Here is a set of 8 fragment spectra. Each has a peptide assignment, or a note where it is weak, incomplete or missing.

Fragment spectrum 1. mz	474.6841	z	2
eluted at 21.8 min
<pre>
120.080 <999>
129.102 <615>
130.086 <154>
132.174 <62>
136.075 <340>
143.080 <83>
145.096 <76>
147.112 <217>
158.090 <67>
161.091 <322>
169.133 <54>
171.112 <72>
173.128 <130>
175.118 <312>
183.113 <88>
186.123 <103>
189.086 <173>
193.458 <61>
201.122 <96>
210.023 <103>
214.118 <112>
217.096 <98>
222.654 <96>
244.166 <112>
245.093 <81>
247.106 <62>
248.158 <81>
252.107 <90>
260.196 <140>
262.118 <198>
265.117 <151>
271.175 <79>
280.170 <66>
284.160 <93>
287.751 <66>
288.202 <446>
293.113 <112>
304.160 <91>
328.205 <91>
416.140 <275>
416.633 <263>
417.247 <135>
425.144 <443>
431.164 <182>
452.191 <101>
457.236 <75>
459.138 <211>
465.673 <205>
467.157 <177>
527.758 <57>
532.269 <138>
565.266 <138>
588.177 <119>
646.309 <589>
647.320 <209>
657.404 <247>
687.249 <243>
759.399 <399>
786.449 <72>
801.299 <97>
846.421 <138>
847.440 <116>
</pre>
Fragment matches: none
Possible identities: no peptide assigned

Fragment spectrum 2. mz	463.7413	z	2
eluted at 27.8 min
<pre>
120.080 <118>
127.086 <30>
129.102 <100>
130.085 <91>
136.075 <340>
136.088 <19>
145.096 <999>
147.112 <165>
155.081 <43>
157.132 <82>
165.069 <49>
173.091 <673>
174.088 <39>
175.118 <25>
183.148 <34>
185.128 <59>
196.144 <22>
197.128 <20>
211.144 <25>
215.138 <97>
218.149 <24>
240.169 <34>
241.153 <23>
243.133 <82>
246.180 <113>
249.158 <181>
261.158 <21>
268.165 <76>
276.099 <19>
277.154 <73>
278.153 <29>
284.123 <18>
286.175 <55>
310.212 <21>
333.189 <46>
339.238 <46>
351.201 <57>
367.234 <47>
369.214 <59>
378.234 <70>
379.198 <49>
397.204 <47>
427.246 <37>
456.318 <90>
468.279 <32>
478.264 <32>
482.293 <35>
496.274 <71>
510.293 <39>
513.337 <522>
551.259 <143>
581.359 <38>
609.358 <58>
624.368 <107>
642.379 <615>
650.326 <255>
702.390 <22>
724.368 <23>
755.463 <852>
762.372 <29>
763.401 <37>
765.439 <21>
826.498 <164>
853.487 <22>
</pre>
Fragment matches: y1 +R = 175.12, y3 +AS = 333.19, y5 +SM = 551.26, y6 +V = 650.33, b2 +YL = 277.15, a2 = 249.16, immonium Y = 136.08
Possible identities:
1) YLVSMASR (0.75)

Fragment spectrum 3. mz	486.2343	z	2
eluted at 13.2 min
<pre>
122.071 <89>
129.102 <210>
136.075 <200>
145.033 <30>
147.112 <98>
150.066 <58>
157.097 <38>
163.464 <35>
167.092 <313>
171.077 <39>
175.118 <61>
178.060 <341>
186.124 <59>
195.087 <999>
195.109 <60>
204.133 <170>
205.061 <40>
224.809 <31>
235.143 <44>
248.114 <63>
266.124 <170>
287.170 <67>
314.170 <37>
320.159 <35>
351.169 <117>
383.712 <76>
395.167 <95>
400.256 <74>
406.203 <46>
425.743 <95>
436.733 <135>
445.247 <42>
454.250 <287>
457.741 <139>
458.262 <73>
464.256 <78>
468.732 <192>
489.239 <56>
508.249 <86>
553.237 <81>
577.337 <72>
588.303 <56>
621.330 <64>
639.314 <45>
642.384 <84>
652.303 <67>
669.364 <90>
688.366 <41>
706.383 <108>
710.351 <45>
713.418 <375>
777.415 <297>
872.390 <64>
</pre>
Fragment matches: y1 +R = 175.12, y4 +SGS = 406.20, y5 +M(ox) = 553.24, y6 +V = 652.30, y8 +GY = 872.39, b2 +VG = 157.10, b3 +Y = 320.16, y5-CH4SO = 489.24, y6-CH4SO = 588.30, a2 = 129.10, immonium Y = 136.08
Possible identities:
1) VGYVM(ox)SGSR (0.90)
Elemental formula: C40H66N12O14S
Theoretical neutral mass: 970.4542 Da
Mass error: -0.2 ppm
Matched intensity: 14%
Bond coverage: 6 of 8
From protein: NF-kappa-B-activating protein C-terminal domain-containing protein (let-504, Q966L6)
Position in protein: 442-450
Organism: Caenorhabditis elegans

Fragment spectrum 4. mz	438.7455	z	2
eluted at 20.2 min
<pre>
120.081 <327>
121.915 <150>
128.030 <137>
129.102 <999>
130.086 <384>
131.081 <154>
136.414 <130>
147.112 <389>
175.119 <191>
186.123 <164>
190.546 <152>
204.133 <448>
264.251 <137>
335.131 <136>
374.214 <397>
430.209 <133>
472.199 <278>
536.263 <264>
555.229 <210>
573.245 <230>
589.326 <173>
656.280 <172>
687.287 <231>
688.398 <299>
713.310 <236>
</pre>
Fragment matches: none
Possible identities: unidentified

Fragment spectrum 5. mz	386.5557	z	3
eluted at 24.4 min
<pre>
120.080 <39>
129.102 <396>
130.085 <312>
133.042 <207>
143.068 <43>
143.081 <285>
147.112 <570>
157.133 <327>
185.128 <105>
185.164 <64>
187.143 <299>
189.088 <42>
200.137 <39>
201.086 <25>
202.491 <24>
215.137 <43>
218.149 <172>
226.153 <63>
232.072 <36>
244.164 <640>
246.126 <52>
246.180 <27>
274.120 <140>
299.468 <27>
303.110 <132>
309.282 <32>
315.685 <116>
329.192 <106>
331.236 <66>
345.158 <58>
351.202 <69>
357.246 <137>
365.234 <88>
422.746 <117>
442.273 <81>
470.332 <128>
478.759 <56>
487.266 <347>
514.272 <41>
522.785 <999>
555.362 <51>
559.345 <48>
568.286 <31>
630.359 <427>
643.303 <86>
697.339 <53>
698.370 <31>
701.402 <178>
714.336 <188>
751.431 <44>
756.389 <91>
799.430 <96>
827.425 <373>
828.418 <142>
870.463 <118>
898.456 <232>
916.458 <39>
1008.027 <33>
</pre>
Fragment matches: y1 +K = 147.11, y2 +A = 218.15, y3 +L = 331.24, y6++ +RLE = 365.23, y7++ +D = 422.75, y8++ +E = 487.27, y9++ +A = 522.79, b2 +LA = 185.13, b7 = 827.43, y1-H2O = 129.10, y1-NH3 = 130.09, y2-H2O = 200.14, y8-NH3++ = 478.76, y9-NH3++ = 514.27, a2 = 157.13, a7 = 799.43, AE internal = 201.09
Possible identities:
1) LAEDRLELAK (0.99)
Elemental formula: C50H88N14O17
Theoretical neutral mass: 1156.6452 Da
Mass error: +0.1 ppm
Matched intensity: 47%
Bond coverage: 7 of 9
From protein: Tetratricopeptide repeat-containing protein trd-1 (trd-1, P41842)
Position in protein: 704-713
Organism: Caenorhabditis elegans

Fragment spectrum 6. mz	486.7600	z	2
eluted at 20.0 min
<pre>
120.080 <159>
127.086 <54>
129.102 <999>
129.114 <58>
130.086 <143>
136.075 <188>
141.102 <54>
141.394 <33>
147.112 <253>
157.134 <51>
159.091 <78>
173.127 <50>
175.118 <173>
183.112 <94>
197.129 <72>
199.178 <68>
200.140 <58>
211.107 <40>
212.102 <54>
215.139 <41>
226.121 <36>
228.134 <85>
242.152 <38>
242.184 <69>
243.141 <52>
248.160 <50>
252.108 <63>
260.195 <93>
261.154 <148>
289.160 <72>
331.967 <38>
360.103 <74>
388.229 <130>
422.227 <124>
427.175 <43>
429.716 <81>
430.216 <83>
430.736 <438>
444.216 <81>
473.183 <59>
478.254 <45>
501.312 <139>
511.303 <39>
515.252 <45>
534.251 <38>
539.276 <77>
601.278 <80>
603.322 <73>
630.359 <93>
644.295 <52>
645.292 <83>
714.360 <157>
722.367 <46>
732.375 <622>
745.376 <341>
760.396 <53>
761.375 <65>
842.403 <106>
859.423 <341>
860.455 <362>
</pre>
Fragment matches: y1 +R = 175.12, y2 +N = 289.16, y3 +V = 388.23, y4 +L = 501.31, y5 +E = 630.36, y6 +D = 745.38, y7 +N = 859.42, y7++ = 430.22, b2 +IN = 228.13, y7-NH3 = 842.40, b2-NH3 = 211.11, a2 = 200.14, immonium R = 129.11
Possible identities:
1) INDELVNR (0.99)
Elemental formula: C40H69N13O15
Theoretical neutral mass: 971.5036 Da
Mass error: +1.9 ppm
Matched intensity: 23%
Bond coverage: 7 of 7
From protein: Disks large homolog 1 (dlg-1, G5ECY0)
Position in protein: 782-789
Organism: Caenorhabditis elegans

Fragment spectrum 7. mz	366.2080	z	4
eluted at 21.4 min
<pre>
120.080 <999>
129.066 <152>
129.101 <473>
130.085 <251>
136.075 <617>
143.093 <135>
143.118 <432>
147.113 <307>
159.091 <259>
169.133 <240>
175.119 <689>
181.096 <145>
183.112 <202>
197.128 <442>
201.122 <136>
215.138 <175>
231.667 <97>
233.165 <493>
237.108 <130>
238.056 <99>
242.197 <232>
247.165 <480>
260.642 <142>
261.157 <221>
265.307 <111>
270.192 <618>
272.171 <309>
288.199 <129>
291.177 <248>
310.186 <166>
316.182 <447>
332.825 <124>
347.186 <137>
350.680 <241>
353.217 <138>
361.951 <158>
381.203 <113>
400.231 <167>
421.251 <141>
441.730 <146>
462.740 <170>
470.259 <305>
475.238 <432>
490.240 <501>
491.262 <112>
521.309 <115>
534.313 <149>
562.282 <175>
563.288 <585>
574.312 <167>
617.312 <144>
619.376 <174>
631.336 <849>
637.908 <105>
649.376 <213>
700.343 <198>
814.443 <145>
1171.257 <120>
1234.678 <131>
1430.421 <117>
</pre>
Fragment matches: none
Possible identities: no peptide assigned

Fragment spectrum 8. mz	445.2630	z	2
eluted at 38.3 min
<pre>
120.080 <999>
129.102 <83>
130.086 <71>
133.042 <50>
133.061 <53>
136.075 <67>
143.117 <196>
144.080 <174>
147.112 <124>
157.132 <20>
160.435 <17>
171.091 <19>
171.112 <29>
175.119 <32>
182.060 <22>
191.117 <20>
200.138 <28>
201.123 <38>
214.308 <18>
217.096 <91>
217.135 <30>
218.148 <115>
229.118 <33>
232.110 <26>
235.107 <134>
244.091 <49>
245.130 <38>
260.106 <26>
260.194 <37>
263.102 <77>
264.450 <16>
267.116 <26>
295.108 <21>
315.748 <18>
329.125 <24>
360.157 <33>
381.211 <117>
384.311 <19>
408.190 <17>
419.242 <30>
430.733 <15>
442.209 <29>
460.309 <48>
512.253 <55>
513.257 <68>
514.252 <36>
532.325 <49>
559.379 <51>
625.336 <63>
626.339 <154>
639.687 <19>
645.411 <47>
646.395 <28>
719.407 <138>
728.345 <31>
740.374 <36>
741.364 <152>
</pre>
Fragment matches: y1 +K = 147.11, y2 +I = 260.19, y4 +SI = 460.31, y5 +V = 559.38, y6 +C(cam) = 719.41, b2 +GL = 171.11, y1-H2O = 129.10, y1-NH3 = 130.09, a2 = 143.12, immonium C(cam) = 133.04
Possible identities:
1) GLC(cam)VSIIK (0.85)
Elemental formula: C39H72N10O11S
Theoretical neutral mass: 888.5103 Da
Mass error: +1.3 ppm
Matched intensity: 20%
Bond coverage: 5 of 7
From protein: Armadillo repeat-containing protein wrm-1 (wrm-1, Q10953)
Position in protein: 355-362
Organism: Caenorhabditis elegans

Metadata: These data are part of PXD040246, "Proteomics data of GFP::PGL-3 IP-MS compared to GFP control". Sampled organism(s): Caenorhabditis elegans. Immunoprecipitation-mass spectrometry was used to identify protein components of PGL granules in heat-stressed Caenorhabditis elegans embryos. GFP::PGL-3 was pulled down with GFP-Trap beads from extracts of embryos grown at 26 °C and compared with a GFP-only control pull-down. Conditions of this sample: material: embryos; treatment: heat stress (26 °C); extract: GFP-Trap immunoprecipitation. Cleavage enzyme: trypsin. MS instrument: Orbitrap Exploris 480 | fragmentation: HCD.